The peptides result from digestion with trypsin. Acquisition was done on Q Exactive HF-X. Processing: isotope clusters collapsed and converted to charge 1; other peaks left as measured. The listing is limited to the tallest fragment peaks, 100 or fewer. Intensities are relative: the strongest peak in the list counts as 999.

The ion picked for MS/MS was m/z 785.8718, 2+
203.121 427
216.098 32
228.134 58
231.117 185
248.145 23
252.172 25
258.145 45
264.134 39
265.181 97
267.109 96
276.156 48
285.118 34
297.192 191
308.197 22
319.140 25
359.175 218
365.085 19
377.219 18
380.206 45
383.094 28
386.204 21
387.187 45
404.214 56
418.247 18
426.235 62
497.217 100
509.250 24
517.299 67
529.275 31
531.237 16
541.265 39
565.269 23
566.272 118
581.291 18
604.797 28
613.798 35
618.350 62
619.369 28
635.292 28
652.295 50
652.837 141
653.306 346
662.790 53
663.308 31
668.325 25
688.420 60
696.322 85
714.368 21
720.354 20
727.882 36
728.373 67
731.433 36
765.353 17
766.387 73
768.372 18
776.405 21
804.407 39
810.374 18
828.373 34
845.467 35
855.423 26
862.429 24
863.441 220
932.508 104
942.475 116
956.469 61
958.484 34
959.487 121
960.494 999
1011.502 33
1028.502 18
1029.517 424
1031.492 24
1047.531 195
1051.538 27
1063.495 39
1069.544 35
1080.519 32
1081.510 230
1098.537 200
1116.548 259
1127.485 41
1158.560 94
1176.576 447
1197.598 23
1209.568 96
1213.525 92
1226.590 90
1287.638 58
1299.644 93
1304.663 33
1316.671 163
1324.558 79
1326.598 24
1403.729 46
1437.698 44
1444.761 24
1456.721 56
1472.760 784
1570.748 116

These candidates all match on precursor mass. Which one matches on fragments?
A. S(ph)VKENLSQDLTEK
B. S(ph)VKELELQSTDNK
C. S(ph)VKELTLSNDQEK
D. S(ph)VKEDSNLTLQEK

D, i.e. S(ph)VKEDSNLTLQEK. Matching the b and y ions to the spectrum gives 6 for A, 5 for B, 7 for C and 12 for D.

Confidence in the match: 0.99
Assigned peaks: 258.145 y2-H2O | 276.156 y2 | 297.192 b3-H3PO4 | 386.204 y3-H2O | 387.187 y3-NH3 | 404.214 y3 | 426.235 b4-H3PO4 | 517.299 y4 | 541.265 b5-H3PO4 | 618.350 y5 | 652.837 y11(2+) | 731.433 y6 | 845.467 y7 | 855.423 b8-H3PO4 | 932.508 y8 | 956.469 b9-H3PO4 | 1029.517 y9-H2O | 1047.531 y9 | 1069.544 b10-H3PO4 | 1158.560 y10-H2O | 1176.576 y10 | 1197.598 b11-H3PO4 | 1287.638 y11-NH3 | 1304.663 y11 | 1403.729 y12